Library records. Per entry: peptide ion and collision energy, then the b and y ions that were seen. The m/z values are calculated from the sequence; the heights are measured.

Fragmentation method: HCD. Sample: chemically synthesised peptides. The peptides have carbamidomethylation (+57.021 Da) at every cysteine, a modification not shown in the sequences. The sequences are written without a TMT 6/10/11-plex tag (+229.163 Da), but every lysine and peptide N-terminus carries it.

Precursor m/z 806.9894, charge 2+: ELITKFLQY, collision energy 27
BEGIN PEAKS
#1 716.452(100) (b8^2)
#2 652.423(56) (b7^2)
#3 595.881(20) (b6^2)
#4 585.381(14) (b3)
#5 522.347(13) (b5^2)
#6 359.213(11) (b1)
#7 472.297(10) (b2)
#8 1028.598(9) (y6)
#9 1254.766(7) (y8)
#10 1141.682(6) (y7)
#11 686.429(5) (b4)
#12 927.550(4) (y5)
#13 1303.839(4) (b7)
#14 310.140(3) (y2)
#15 1190.755(2) (b6)
END PEAKS

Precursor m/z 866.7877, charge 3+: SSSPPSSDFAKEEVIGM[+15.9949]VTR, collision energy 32
BEGIN PEAKS
#1 974.463(100) (b8)
#2 491.266(94) (b3)
#3 812.950(89) (y12^2)
#4 953.994(57) (b14^2)
#5 904.459(49) (b13^2)
#6 775.417(48) (b11^2)
#7 1010.536(46) (b15^2)
#8 175.119(43) (y1)
#9 1054.548(43) (y17^2)
#10 317.202(29) (b1)
#11 839.938(26) (b12^2)
#12 404.234(25) (b2)
#13 1039.046(22) (b16^2)
#14 1212.622(18) (b19^2)
#15 791.444(14) (y7)
#16 1141.580(14) (y19^2)
#17 579.292(12) (y5)
#18 920.487(12) (y8)
#19 772.404(11) (b6)
#20 1049.530(11) (y9)
#21 1112.564(11) (b17^2)
#22 1098.064(9) (y18^2)
#23 276.167(8) (y2)
#24 692.376(8) (y6)
#25 703.897(8) (y10^2)
#26 870.464(8) (y13^2)
#27 1162.098(8) (b18^2)
#28 1192.568(8) (b10)
#29 739.416(6) (y11^2)
#30 375.235(5) (y3)
END PEAKS

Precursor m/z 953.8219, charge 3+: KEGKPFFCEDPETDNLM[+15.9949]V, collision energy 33
BEGIN PEAKS
#1 963.524(100) (b10^2)
#2 1241.630(23) (b15^2)
#3 265.122(22) (y2)
#4 1184.609(15) (b14^2)
#5 565.879(13) (b4^2)
#6 1076.571(10) (b12^2)
#7 761.473(9) (b7^2)
#8 906.010(8) (b9^2)
#9 687.939(5) (b6^2)
#10 841.489(5) (b8^2)
#11 378.206(4) (y3)
#12 587.428(4) (b1)
#13 716.471(4) (b2)
#14 1130.750(4) (b4)
#15 1298.172(4) (b16^2)
#16 358.739(3) (b2^2)
#17 1127.095(3) (b13^2)
#18 934.419(2) (y8)
END PEAKS

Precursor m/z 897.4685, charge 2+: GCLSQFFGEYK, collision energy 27
BEGIN PEAKS
#1 539.339(100) (y2)
#2 376.276(74) (y1)
#3 872.472(69) (y5)
#4 725.403(68) (y4)
#5 922.465(63) (b6)
#6 775.397(55) (b5)
#7 560.306(52) (b3)
#8 1019.540(47) (y6)
#9 647.338(46) (b4)
#10 447.222(44) (b2)
#11 1255.598(38) (b9)
#12 1234.631(34) (y8)
#13 1069.534(32) (b7)
#14 287.192(18) (b1)
#15 1147.599(16) (y7)
#16 668.382(15) (y3)
#17 1418.661(14) (b10)
#18 1126.555(10) (b8)
#19 1347.715(7) (y9)
#20 1507.745(5) (y10)
END PEAKS

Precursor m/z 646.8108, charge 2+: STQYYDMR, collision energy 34
BEGIN PEAKS
#1 306.159(100) (y2)
#2 987.462(27) (b6)
#3 175.119(15) (y1)
#4 546.308(7) (b3)
#5 709.372(6) (b4)
#6 317.202(4) (b1)
#7 418.250(3) (b2)
#8 872.435(2) (b5)
#9 976.419(1) (y7)
END PEAKS

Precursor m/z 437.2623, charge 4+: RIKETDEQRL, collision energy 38
BEGIN PEAKS
#1 401.248(100) (b6^3)
#2 416.262(39) (y3)
#3 444.263(33) (b7^3)
#4 545.304(33) (y4)
#5 486.949(29) (b8^3)
#6 329.223(21) (b4^3)
#7 660.331(15) (y5)
#8 761.379(14) (y6)
#9 193.639(11) (b1^2)
#10 601.369(9) (b6^2)
#11 288.203(7) (y2)
#12 132.102(6) (y1)
#13 665.890(5) (b7^2)
#14 890.421(5) (y7)
#15 362.906(3) (b5^3)
#16 499.355(3) (b2)
#17 624.343(3) (y8^2)
#18 680.885(3) (y9^2)
#19 729.919(3) (b8^2)
END PEAKS

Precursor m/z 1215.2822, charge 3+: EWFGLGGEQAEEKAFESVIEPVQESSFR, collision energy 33
BEGIN PEAKS
#1 949.474(100) (y8)
#2 359.213(50) (b1)
#3 496.251(33) (y4)
#4 545.292(33) (b2)
#5 692.361(33) (b3)
#6 862.466(33) (b5)
#7 960.499(33) (b13^2)
#8 996.017(33) (b14^2)
#9 1078.516(33) (y9)
#10 1134.073(33) (b16^2)
#11 1191.600(33) (y10)
#12 1227.123(33) (b18^2)
#13 1348.186(33) (b20^2)
#14 749.382(17) (b4)
#15 1041.557(17) (y16^2)
#16 1069.552(17) (b15^2)
#17 1106.078(17) (y17^2)
#18 1177.589(17) (b17^2)
#19 1283.665(17) (b19^2)
#20 1377.701(17) (y12)
#21 1391.690(17) (y23^2)
END PEAKS

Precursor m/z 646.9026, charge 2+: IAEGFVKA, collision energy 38
BEGIN PEAKS
#1 343.254(100) (b1)
#2 447.313(62) (y2)
#3 543.334(46) (b3)
#4 414.291(38) (b2)
#5 747.424(28) (b5)
#6 950.551(26) (y7)
#7 750.471(25) (y5)
#8 546.381(24) (y3)
#9 600.355(18) (b4)
#10 846.492(14) (b6)
#11 879.514(14) (y6)
#12 693.450(7) (y4)
#13 602.379(5) (b7^2)
END PEAKS

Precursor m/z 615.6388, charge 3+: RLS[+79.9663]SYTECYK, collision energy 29
BEGIN PEAKS
#1 699.370(100) (y3)
#2 376.276(97) (y1)
#3 539.339(91) (y2)
#4 828.412(55) (y4)
#5 929.460(44) (y5)
#6 458.728(28) (b5^2)
#7 333.681(27) (b3^2)
#8 573.773(24) (b7^2)
#9 350.189(19) (y3^2)
#10 653.789(17) (b8^2)
#11 1092.523(15) (y6)
#12 1179.555(13) (y7)
#13 193.639(12) (b1^2)
#14 509.252(9) (b6^2)
#15 250.181(8) (b2^2)
#16 377.197(6) (b4^2)
#17 270.173(5) (y2^2)
#18 386.271(5) (b1)
END PEAKS

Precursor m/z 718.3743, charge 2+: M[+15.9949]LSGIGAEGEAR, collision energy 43
BEGIN PEAKS
#1 246.156(100) (y2)
#2 175.119(64) (y1)
#3 432.220(49) (y4)
#4 859.427(26) (y9)
#5 946.459(24) (y10)
#6 1059.543(20) (y11)
#7 689.321(18) (y7)
#8 377.206(13) (b1)
#9 634.343(7) (b4)
#10 802.405(6) (y8)
#11 561.263(4) (y5)
#12 632.300(4) (y6)
#13 804.449(4) (b6)
#14 490.290(3) (b2)
#15 577.322(3) (b3)
#16 747.427(3) (b5)
#17 375.199(2) (y3)
#18 875.486(2) (b7)
END PEAKS

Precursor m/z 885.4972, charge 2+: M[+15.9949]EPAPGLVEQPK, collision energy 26
BEGIN PEAKS
#1 1264.746(100) (y10)
#2 473.328(94) (y2)
#3 506.248(88) (b2)
#4 1297.666(52) (b10)
#5 674.338(49) (b4)
#6 601.387(47) (y3)
#7 1096.656(47) (y8)
#8 1169.607(33) (b9)
#9 730.430(29) (y4)
#10 377.206(23) (b1)
#11 1393.789(18) (y11)
#12 1040.565(17) (b8)
#13 941.496(8) (b7)
#14 829.498(7) (y5)
#15 376.276(5) (y1)
#16 548.832(5) (y8^2)
END PEAKS

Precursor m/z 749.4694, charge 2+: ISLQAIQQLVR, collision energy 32
BEGIN PEAKS
#1 1155.684(100) (y10)
#2 343.254(71) (b1)
#3 175.119(63) (y1)
#4 742.466(46) (b5)
#5 855.550(43) (b6)
#6 671.429(31) (b4)
#7 955.568(31) (y8)
#8 430.286(30) (b2)
#9 827.510(29) (y7)
#10 1323.820(24) (b10)
#11 983.609(22) (b7)
#12 543.370(21) (b3)
#13 1068.652(21) (y9)
#14 1111.667(18) (b8)
#15 1224.751(17) (b9)
#16 756.473(15) (y6)
#17 643.389(14) (y5)
#18 274.187(8) (y2)
#19 387.271(5) (y3)
#20 515.330(5) (y4)
END PEAKS